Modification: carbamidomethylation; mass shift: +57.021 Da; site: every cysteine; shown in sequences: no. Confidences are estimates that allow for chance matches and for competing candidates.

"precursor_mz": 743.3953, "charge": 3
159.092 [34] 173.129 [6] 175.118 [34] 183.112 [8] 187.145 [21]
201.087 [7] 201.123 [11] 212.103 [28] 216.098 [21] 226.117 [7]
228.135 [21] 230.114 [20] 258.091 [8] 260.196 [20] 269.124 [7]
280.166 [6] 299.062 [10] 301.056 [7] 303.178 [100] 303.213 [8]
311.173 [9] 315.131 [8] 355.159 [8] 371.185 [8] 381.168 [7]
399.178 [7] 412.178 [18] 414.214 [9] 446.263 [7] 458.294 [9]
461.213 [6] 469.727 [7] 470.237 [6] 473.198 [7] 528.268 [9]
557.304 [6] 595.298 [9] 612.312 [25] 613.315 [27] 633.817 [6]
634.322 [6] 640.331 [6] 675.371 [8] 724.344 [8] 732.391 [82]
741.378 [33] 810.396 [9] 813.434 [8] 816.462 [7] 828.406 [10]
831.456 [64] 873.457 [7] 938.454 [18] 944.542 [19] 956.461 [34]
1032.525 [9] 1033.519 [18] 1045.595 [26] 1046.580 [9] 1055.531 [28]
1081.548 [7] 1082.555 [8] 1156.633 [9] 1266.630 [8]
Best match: NFHTLQSQVQTLVGTQADLK - high, 99%
Mods: none
Formula: C97H158N28O32
Calculated monoisotopic mass: 2227.1597 Da
Precursor error: +2.0 ppm
Share of listed intensity explained: 56%
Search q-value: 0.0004
Protein: Fibrinogen C-terminal domain-containing protein (DPMN_177885, A0A9D4EDV8)
Residues: 257-276
Precursor neutral mass: 2227.164 Da
Stretches of unproven order: N1-H3, T4-L5, T15-Q16, A17-D18, L19-K20
Fragment assignments: 260.20 = y(2); 446.26 = y(4); 675.37 = y(6); 732.39 = y(7); 831.46 = y(8); 944.54 = y(9); 1045.60 = y(10); 399.18 = b(3); 613.32 = b(5); 741.38 = b(6); 371.19 = b(6)^2; 828.41 = b(7); 956.46 = b(8); 1055.53 = b(9); 528.27 = b(9)^2; 1156.63 = y(11)-17; 381.17 = b(3)-18; 595.30 = b(5)-18; 724.34 = b(6)-17; 810.40 = b(7)-18; 938.45 = b(8)-18; 469.73 = b(8)-18^2; 1266.63 = b(11)-18; 633.82 = b(11)-18^2; 1032.53 = b(19)-18^2; 212.10 = int QT-18; 216.10 = int QS; 228.14 = int QV; 230.11 = int QT; 315.13 = int QAD; 634.32 = b(11)-18^2 13C

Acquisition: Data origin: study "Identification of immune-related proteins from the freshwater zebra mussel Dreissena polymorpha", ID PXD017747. Taxon: Dreissena polymorpha. Cleaved with trypsin. Spectrometer: Q Exactive HF.